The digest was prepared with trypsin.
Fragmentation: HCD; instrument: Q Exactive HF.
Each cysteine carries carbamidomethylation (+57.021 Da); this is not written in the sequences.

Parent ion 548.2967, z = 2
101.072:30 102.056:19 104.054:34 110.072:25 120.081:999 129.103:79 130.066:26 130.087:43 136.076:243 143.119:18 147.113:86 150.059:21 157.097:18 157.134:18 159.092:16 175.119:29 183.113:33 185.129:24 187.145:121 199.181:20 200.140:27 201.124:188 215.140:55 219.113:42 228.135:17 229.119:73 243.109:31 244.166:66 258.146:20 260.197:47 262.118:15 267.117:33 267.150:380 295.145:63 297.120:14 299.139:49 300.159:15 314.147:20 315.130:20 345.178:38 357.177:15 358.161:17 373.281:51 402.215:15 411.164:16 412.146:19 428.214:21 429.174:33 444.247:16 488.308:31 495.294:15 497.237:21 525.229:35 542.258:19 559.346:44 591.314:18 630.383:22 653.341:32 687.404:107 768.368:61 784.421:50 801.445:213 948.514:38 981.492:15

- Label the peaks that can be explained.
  {"147.11": "y1", "260.20": "y2", "373.28": "y3", "488.31": "y4", "559.35": "y5", "630.38": "y6", "687.40": "y7", "801.45": "y8", "948.51": "y9", "295.15": "b2", "129.10": "y1-H2O", "130.09": "y1-NH3", "784.42": "y8-NH3", "267.15": "a2", "201.12": "int DL-CO", "229.12": "int DL", "243.11": "int NGA", "262.12": "int FN", "314.15": "int NGAA", "315.13": "int GAAD", "120.08": "immonium F"}

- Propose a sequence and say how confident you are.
  FFNGAADLLK, probability 0.99

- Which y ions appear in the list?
  y1, y2, y3, y4, y5, y6, y7, y8 and y9.